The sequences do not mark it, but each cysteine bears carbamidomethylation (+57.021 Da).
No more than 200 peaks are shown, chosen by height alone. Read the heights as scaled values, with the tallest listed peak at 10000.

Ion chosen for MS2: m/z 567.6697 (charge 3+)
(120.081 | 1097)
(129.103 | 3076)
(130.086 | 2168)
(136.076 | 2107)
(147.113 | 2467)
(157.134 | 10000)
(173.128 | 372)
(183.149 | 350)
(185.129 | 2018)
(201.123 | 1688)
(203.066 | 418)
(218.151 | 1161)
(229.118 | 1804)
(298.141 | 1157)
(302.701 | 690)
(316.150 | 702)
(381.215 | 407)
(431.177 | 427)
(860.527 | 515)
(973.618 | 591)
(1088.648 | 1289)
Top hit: AIIDSLDLLRPIYAK - confident, 99%
Modified residues: none | Chemical formula: C79H133N19O22 | Mass error: +0.0 ppm | Intensity explained: 91% | Backbone bonds with an ion: 6 of 14 | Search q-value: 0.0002 | Order taken from the database: A1-I2, I3-L6, L8-I12
Peak annotations: 129.103 y1-H2O, 130.086 y1-NH3, 136.076 imm. Y, 147.113 y1, 157.134 a2, 185.129 b2, 201.123 y2-NH3, 203.066 int DS, 218.151 y2, 229.118 int ID, 298.141 int IDS-H2O, 316.150 int IDS, 381.215 y3, 431.177 int DSLD, 973.618 y8, 1088.648 y9

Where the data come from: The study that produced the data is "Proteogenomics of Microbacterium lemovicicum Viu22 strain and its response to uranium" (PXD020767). Source species: Microbacterium sp. LEw-1055. The sample: strain: Viu22. The digesting enzyme was trypsin. Measured on Q Exactive HF.